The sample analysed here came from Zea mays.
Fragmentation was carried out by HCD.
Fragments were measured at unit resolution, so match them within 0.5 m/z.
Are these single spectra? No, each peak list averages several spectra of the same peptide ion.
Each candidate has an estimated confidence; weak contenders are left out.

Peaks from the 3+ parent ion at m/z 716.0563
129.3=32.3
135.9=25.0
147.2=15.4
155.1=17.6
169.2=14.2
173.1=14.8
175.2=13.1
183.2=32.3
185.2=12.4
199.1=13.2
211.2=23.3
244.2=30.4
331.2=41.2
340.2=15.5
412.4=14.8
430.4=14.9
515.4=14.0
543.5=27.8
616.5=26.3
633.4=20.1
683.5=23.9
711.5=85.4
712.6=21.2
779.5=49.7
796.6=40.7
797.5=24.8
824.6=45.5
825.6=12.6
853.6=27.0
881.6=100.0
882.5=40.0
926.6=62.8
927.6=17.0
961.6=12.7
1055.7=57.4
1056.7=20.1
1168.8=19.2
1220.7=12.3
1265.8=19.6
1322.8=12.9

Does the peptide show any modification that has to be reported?
No modifications to list.

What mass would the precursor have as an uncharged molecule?
Neutral mass: 2145.147 Da; formula: (m/z − 1.00728) × 3.

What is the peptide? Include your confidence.
ERSGLPALGPLEFYSVVSPK - 99%

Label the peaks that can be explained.
129.3 = y1-H2O+, 147.2 = y1+, 244.2 = y2+, 331.2 = y3+, 412.4 = y4-H2O+ or b4-H2O+, 430.4 = y4+, 515.4 = a5+, 543.5 = b5+, 616.5 = y6+, 633.4 = y11++, 683.5 = a7+, 711.5 = b7+, 712.6 = b7+ iso1, 779.5 = y7+, 796.6 = a8+, 824.6 = b8+, 825.6 = b8+ iso1, 853.6 = a9+, 881.6 = b9+, 882.5 = b9+ iso1, 926.6 = y8+, 927.6 = y8+ iso1, 961.6 = b10-NH3+, 1055.7 = y9+, 1056.7 = y9+ iso1, 1168.8 = y10+, 1220.7 = b12+, 1265.8 = y11+, 1322.8 = y12+

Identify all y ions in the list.
y1, y2, y3, y4, y6, y7, y8, y9, y10, y11 and y12.

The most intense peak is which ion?
The m/z 881.6 peak is b9+, meaning the first 9 residues (ERSGLPALG), charge 1+.

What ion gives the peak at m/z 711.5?
It is b7+ at m/z 711.5: the first 7 residues (ERSGLPA), charge 1+.

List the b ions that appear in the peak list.
b5, b7, b8, b9 and b12.